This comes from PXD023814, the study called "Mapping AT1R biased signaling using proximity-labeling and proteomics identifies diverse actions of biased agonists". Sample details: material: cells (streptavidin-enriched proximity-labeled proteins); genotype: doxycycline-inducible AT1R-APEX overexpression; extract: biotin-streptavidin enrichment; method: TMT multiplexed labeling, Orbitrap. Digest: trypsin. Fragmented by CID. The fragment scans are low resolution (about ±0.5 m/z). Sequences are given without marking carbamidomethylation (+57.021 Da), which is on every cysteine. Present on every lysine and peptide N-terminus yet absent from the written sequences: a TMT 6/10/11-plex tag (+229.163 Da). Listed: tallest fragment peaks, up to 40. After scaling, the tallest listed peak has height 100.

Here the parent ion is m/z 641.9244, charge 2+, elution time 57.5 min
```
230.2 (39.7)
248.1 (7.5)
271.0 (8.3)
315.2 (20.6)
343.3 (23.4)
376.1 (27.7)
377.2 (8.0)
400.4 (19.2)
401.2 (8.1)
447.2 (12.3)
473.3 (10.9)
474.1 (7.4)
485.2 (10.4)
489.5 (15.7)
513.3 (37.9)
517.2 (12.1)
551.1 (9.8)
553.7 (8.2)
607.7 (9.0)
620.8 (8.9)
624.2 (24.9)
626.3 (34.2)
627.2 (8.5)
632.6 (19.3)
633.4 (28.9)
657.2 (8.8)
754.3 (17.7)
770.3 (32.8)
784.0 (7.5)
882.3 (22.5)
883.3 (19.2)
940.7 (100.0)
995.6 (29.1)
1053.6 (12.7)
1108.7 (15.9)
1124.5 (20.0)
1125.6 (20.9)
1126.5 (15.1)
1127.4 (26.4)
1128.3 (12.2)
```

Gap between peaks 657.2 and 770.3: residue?
Measured gap 113.1 versus residue mass 113.1: a match to leucine or isoleucine (L/I).

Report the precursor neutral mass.
Taking the proton mass 1.00728 off the m/z and then multiplying by 2 gives 1281.834 Da.

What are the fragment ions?
y2-NH3 at 271.0; a1 at 315.2; b1 at 343.3; b2 at 400.4; a3 at 485.2; b3 at 513.3; b4 at 626.3; b4 isotope at 627.2; p-H2O++ at 632.6; y5 at 657.2; b5 at 754.3; y6 at 770.3; b6 at 882.3; y8 at 940.7; b7 at 995.6; b8 at 1108.7

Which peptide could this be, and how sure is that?
1. IGILQQLLR [firm]

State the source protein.
Tastin (TROAP, Q12815), residues 435 to 443.

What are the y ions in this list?
y5, y6 and y8.